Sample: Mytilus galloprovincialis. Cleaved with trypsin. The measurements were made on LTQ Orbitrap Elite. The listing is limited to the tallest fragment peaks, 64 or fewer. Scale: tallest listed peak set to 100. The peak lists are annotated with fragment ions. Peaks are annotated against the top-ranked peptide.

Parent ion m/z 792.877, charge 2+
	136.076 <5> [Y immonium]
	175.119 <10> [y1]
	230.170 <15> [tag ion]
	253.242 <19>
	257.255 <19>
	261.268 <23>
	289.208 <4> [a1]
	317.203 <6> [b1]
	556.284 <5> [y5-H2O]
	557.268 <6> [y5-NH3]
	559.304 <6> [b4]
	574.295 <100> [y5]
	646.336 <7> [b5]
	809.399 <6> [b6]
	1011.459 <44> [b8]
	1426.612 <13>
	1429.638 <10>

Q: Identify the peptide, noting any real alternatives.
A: (+229.16)-SQGGSYSDPSSQR (confidence 99%)

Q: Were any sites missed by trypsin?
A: It has none.

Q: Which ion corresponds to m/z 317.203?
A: The signal at m/z 317.203 is annotated b1: the first residue (S), charge 1+.

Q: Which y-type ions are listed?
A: y1 and y5.

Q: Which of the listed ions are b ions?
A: b1, b4, b5, b6 and b8.